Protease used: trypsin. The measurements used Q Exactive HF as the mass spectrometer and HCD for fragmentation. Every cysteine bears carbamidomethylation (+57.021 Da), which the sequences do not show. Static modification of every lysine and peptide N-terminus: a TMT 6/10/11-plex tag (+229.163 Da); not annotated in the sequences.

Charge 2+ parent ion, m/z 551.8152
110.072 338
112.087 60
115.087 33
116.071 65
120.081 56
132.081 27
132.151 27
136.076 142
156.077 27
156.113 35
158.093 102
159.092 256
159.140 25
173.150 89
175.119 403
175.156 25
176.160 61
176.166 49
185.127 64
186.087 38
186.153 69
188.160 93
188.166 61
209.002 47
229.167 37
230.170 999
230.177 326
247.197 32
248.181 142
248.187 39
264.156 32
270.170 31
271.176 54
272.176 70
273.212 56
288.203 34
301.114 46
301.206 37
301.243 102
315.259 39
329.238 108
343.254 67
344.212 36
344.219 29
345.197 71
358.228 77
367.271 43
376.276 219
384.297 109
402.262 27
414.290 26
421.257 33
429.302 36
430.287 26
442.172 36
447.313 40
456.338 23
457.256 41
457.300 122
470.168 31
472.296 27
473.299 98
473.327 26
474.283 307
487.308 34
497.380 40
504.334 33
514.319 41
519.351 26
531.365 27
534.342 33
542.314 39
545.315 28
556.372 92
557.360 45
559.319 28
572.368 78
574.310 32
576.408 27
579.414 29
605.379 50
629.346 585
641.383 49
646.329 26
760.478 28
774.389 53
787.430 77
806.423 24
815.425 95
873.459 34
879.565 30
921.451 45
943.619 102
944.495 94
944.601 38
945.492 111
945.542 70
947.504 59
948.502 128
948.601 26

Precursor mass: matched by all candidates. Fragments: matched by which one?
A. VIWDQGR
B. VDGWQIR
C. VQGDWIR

Answer: C
Totals of matched b and y ions: 3 for A, 5 for B and 10 for C.

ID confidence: 98%
Fragment ions:
112.087  imm(R-NH3)
158.093  y1-NH3
159.092  imm(W)
175.119  y1
230.170  tag ion
271.176  y2-NH3
288.203  y2
301.114  internal QGD
301.243  a1
329.238  b1
429.302  a2
457.256  y3-NH3
457.300  b2
474.283  y3
514.319  b3
629.346  b4
646.329  y5
774.389  y6
787.430  a5
815.425  b5